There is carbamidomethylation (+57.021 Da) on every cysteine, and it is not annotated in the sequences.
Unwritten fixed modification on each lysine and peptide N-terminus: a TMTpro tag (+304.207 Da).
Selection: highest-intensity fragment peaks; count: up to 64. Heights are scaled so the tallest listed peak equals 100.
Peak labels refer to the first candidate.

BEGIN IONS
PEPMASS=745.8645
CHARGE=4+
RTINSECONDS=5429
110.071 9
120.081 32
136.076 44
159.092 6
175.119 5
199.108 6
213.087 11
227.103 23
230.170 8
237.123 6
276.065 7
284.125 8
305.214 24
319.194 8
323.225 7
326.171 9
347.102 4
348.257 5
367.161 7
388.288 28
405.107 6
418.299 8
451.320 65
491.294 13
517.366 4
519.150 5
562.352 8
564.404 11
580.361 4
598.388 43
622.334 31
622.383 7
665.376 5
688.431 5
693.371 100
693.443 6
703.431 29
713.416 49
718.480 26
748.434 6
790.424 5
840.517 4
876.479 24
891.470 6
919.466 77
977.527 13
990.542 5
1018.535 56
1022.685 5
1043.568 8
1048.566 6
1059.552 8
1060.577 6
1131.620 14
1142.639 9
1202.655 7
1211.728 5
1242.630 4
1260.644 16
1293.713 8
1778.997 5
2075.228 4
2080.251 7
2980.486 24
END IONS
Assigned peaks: 451.320 -> y1, 598.388 -> y2, 713.416 -> y3, 876.479 -> y4, 977.527 -> y5, 1048.566 -> y6, 1260.644 -> y8, 491.294 -> b1, 622.334 -> b2, 693.371 -> b3, 790.424 -> b4, 919.466 -> b5, 1018.535 -> b6, 1131.620 -> b7, 1202.655 -> b8, 1242.630 -> y8-18, 665.376 -> a3, 891.470 -> a5, 990.542 -> a6, 199.108 -> int PE-28, 213.087 -> int PD, 227.103 -> int PE, 276.065 -> int CD, 284.125 -> int PDA, 326.171 -> int PEV, 347.102 -> int ACD, 405.107 -> int CDE, 519.150 -> int CDEN, 120.081 -> imm(F), 136.076 -> imm(Y), 159.092 -> imm(W), 305.214 -> whole tag
Leading candidate: WMAPEVIACDENPDATYDFK, probability 99%
Mods: only the fixed ones
Elemental formula: C121[13C]14H200N26[15N]4O41S2
Monoisotopic mass: 2979.4280 Da
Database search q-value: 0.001
Protein's organism: Rattus norvegicus
Precursor neutral mass: 2979.429 Da
Termini: one end was not made by the enzyme
Residues whose order the peaks leave open: C9-N12, P13-D14

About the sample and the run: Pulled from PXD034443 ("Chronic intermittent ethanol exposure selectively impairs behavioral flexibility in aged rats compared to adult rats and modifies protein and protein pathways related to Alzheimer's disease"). Sample organism: Rattus norvegicus. Conditions of this sample: material: hippocampus; time: young adult (8 weeks old at start); tmt mix: ethanol gavage and water gavage rats; fraction: 22. Digestion of the proteins employed trypsin. These spectra were measured on Q Exactive HF.